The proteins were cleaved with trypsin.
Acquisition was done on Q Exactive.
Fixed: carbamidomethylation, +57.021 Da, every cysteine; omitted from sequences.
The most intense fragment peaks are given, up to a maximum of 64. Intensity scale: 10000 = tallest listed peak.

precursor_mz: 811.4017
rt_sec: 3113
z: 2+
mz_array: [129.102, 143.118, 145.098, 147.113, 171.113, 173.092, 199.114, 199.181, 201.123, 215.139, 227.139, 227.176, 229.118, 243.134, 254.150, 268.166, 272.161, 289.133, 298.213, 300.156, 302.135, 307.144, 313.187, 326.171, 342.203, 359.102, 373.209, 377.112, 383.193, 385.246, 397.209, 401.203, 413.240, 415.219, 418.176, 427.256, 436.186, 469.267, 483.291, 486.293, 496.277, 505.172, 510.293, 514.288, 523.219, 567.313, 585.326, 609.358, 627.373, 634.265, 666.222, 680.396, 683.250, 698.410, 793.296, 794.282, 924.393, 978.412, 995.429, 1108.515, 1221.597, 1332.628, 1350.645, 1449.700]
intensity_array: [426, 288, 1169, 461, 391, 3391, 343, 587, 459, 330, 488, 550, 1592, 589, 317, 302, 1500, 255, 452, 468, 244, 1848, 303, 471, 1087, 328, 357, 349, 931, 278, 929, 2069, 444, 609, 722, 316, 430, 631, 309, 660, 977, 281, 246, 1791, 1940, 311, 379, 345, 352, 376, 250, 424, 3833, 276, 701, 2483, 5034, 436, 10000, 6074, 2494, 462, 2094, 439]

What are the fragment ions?
y1 147.11; y2 307.14; y3 436.19; y4 523.22; y5 683.25; y7 924.39; y8 995.43; y9 1108.52; y10 1221.60; y11 1350.65; y12 1449.70; b2 173.09; b3 272.16; b4 401.20; b5 514.29; b6 627.37; b7 698.41; y1-H2O 129.10; y2-H2O 289.13; y3-H2O 418.18; y5-NH3 666.22; y6-H2O 793.30; y6-NH3 794.28; y8-NH3 978.41; y11-H2O 1332.63; b3-H2O 254.15; b4-H2O 383.19; b5-H2O 496.28; b6-H2O 609.36; b7-H2O 680.40; a2 145.10; a4 373.21; a5 486.29; int AV-CO 143.12; int AV 171.11; int LI-CO 199.18; int VE-CO 201.12; int EL-CO 215.14; int LI 227.18; int VE 229.12; int EL 243.13; int LIA 298.21; int AVE 300.16; int ALQ 313.19; int VEL 342.20; int CSE-H2O 359.10; int CSE 377.11; int AVEL 413.24; int ELIA 427.26; int QCSE 505.17

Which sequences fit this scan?
TAVELIALQCSECK
How sure: secure, 99%

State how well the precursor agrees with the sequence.
With a calculated m/z of 811.3998, the error comes to +2.3 ppm.

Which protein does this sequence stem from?
Large ribosomal subunit protein bL33 (rpmG, A0A0B7GYU0, Treponema phagedenis), residues 5 to 18.